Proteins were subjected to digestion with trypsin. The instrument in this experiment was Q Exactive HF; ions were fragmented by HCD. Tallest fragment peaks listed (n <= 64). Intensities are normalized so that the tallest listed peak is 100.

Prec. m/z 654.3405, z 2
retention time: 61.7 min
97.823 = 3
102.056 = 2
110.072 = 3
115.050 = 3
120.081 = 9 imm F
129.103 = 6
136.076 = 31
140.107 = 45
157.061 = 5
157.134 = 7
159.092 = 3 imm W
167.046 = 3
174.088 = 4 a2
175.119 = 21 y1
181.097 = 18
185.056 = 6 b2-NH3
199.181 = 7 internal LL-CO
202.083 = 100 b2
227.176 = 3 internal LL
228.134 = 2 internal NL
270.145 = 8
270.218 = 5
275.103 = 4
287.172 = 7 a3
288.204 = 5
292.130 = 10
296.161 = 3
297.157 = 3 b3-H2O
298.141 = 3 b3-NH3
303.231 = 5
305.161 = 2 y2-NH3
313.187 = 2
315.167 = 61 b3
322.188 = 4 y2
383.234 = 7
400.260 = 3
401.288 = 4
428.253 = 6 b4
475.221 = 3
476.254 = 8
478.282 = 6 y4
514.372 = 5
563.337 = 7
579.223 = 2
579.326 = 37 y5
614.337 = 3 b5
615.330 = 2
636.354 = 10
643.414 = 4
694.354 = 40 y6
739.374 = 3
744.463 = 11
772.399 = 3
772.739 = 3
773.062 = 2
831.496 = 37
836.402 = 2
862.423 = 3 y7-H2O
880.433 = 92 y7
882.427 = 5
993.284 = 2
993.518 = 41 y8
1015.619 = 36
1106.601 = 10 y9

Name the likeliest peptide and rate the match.
SNLLWDTGVFR (firm, 99%)

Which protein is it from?
DNA dC->dU-editing enzyme APOBEC-3D (APOBEC3D, Q96AK3), residues 46 to 56 (not unique: other genes encoding it, 1).

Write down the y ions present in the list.
y1, y2, y4, y5, y6, y7, y8 and y9.